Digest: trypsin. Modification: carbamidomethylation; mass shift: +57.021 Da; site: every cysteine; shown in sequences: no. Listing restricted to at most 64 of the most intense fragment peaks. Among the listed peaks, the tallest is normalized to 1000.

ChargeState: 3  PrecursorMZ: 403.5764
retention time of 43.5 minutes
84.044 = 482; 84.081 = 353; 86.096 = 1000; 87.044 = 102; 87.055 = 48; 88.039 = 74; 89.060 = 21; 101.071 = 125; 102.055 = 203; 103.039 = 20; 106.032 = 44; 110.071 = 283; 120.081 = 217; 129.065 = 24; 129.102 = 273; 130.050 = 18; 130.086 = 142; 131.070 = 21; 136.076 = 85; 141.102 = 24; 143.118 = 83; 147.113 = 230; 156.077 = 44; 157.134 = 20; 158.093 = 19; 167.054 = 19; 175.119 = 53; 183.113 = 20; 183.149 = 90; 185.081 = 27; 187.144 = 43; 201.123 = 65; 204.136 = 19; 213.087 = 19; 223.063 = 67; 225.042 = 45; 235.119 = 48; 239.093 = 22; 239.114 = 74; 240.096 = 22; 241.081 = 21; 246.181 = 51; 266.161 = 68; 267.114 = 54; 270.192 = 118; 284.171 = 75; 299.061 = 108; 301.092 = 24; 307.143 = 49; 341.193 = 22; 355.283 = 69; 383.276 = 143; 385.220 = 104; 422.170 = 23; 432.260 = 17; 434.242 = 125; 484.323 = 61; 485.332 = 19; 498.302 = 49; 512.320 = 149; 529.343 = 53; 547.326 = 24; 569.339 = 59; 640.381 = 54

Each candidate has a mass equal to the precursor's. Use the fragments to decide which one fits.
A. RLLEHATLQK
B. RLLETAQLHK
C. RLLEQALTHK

C - RLLEQALTHK. The number of matched b and y ions is 4 for A, 5 for B and 9 for C.

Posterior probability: 99%
Fragment matches:
| m/z | ion |
|---|---|
| 84.04 | imm(E-H2O) |
| 84.08 | imm(K-NH3) |
| 86.10 | imm(L/I) |
| 101.07 | imm(Q) |
| 102.06 | imm(E) |
| 110.07 | imm(H) |
| 129.10 | y1-H2O |
| 130.09 | y1-NH3 |
| 147.11 | y1 |
| 239.11 | TH internal |
| 266.16 | y2-H2O |
| 270.19 | b2 |
| 284.17 | y2 |
| 355.28 | a3 |
| 383.28 | b3 |
| 385.22 | y3 |
| 484.32 | a4 |
| 498.30 | y4 |
| 512.32 | b4 |
| 569.34 | y5 |
| 640.38 | b5 |